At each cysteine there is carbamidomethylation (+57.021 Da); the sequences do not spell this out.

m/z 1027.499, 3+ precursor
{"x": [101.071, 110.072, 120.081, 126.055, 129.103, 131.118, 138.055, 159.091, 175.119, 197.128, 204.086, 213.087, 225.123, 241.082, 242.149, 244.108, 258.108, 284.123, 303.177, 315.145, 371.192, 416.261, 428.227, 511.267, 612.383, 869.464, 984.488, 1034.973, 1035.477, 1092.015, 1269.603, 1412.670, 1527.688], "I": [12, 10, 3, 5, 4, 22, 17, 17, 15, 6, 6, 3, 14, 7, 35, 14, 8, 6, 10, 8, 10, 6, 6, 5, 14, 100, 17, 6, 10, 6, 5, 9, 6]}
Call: LQETAGWLLGQQLDDGSFHDPCPVIQR
Conf.: 90%
Lower-ranked matches: none close
Modifications: only the fixed ones
Monoisotopic mass: 3079.4822 Da
Intensity explained: 81%
Bond coverage: 12 of 26
Measured neutral mass: 3079.475 Da
Residues the ladder does not order: L1-Q2, T4-A5, G6-L9, G10-D14, G16-H19, P21-C22, P23-V24
Marked peaks: y(1) at 175.119 | y(2) at 303.177 | y(3) at 416.261 | y(5) at 612.383 | y(7) at 869.464 | y(8) at 984.488 | y(12) at 1412.670 | y(13) at 1527.688 | y(18) 2+ at 1034.973 | y(22) 2+ at 1269.603 | b(2) at 242.149 | b(3) at 371.192 | b(2)-NH3 at 225.123 | int PV at 197.128 | int DP at 213.087 | int GW at 244.108 | int QE at 258.108 | int AGW at 315.145 | int AGWL at 428.227 | Q immonium at 101.071 | H immonium at 110.072 | F immonium at 120.081 | W immonium at 159.091 | y(18) 2+ iso1 at 1035.477

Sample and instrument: The material is from Rattus norvegicus. Conditions of this sample: method: nanoLC-MS/MS, data-dependent acquisition, label-free. The proteins had been digested by trypsin.